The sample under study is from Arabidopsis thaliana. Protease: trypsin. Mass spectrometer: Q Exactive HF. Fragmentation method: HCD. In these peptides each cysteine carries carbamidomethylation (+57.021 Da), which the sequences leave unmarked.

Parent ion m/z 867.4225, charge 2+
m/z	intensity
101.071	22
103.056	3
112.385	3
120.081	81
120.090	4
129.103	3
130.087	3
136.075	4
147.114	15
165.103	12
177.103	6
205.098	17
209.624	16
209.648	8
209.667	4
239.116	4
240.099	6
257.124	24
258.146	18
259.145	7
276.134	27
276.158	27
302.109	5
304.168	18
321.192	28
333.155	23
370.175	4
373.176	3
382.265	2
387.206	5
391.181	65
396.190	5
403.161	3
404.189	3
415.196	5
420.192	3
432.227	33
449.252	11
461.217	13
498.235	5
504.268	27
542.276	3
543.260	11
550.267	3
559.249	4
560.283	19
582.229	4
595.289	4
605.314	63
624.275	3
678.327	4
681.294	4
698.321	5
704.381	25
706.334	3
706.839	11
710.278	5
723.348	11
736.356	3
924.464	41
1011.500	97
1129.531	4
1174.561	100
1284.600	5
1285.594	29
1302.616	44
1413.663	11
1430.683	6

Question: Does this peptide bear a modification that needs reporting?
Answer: No.

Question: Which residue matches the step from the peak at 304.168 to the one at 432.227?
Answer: Gap of 128.059 observed, consistent with residue mass 128.059 for glutamine (Q).

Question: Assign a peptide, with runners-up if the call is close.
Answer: VGFQQYSGYVTIDEK (confident)

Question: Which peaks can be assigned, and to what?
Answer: 101.071 imm. Q, 120.081 imm. F, 129.103 a2, 130.087 y1-NH3, 136.075 imm. Y, 147.114 y1, 177.103 int. GF-CO, 205.098 int. GF, 257.124 int. QQ, 258.146 y2-H2O, 276.134 int. FQ, 276.158 y2, 304.168 b3, 333.155 int. GFQ, 373.176 y3-H2O, 391.181 y3, 415.196 b4-NH3, 432.227 b4, 461.217 int. GFQQ, 504.268 y4, 542.276 b5-H2O, 543.260 b5-NH3, 560.283 b5, 605.314 y5, 704.381 y6, 706.839 y12-H2O²⁺, 723.348 b6, 924.464 y8, 1011.500 y9, 1129.531 b10, 1174.561 y10, 1284.600 y11-H2O, 1285.594 y11-NH3, 1302.616 y11, 1413.663 y12-NH3, 1430.683 y12

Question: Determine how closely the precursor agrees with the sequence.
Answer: Expected m/z 867.4227; deviation -0.2 ppm.

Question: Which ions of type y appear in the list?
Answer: y1, y2, y3, y4, y5, y6, y8, y9, y10, y11 and y12.

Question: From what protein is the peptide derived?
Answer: Serine carboxypeptidase-like 46 (SCPL46, Q8VY01), residues 43 to 57; it is shared, with other genes numbering 2.